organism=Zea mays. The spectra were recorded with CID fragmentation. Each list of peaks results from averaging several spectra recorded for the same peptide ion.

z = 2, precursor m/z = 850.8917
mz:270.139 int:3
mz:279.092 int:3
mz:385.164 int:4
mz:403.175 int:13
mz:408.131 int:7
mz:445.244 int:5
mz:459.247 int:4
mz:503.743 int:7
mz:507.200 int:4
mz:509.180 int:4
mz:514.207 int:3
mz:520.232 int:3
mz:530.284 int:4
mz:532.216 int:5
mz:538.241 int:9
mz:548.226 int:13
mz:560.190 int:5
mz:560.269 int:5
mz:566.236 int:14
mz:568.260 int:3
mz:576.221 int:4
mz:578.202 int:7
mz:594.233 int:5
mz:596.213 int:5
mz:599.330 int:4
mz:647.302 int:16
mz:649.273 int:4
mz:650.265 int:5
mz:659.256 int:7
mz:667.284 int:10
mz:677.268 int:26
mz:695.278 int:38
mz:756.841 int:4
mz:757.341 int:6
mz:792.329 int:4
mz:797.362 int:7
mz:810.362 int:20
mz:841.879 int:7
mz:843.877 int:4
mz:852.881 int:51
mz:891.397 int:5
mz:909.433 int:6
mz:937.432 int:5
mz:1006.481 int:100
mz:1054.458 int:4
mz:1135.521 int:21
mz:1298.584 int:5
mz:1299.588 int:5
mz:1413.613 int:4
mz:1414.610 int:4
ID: TSVDYEPVYSDAQAR, almost certain
Mods: none
Molecular formula: C73H109N19O28
Theoretical neutral mass: 1699.7689 Da
Intensity explained: 73%
Cleavages seen: 10 of 14
Identified fragments: 270.139 (b3-H2O); 279.092 (int DY); 385.164 (b4-H2O); 403.175 (b4); 408.131 (int DYE); 445.244 (y4); 503.743 (y9++); 507.200 (int VDYE); 538.241 (a5); 548.226 (b5-H2O); 560.269 (y5); 566.236 (b5); 568.260 (y10++); 647.302 (y6); 667.284 (a6); 677.268 (b6-H2O); 695.278 (b6); 756.841 (y13++); 757.341 (y13++ M+1); 792.329 (b7); 810.362 (y7); 841.879 (prec-H2O++); 891.397 (b8); 909.433 (y8); 1006.481 (y9); 1054.458 (b9); 1135.521 (y10); 1298.584 (y11); 1299.588 (y11 M+1); 1413.613 (y12); 1414.610 (y12 M+1)